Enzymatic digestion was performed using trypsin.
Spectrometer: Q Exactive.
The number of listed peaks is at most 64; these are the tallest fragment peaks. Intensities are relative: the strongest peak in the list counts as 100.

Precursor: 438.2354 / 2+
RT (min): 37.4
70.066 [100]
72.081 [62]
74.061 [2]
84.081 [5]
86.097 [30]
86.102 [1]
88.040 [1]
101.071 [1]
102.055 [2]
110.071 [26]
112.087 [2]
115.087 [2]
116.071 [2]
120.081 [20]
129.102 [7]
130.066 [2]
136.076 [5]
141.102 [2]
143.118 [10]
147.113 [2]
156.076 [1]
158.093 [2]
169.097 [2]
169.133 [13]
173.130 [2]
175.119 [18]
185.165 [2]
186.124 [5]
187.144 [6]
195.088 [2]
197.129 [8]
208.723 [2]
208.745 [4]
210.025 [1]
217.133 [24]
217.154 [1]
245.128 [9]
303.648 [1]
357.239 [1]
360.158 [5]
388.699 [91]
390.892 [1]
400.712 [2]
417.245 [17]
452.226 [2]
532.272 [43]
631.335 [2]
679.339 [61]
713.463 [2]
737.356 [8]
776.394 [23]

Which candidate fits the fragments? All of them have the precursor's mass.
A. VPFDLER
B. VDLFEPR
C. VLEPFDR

It is A, VPFDLER.

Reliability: near certain
Identified fragments:
m/z 70.066: Imm-P
m/z 388.699: y6²⁺
m/z 72.081: Imm-V
m/z 679.339: y5
m/z 532.272: y4
m/z 86.097: Imm-L/I
m/z 217.133: internal-PF-CO
m/z 776.394: y6
m/z 120.081: Imm-F
m/z 175.119: y1
m/z 417.245: y3
m/z 169.133: a2
m/z 245.128: internal-PF
m/z 197.129: b2
m/z 360.158: internal-PFD
m/z 102.055: Imm-E
m/z 158.093: y1-NH3
m/z 112.087: Imm-R-NH3
m/z 88.040: Imm-D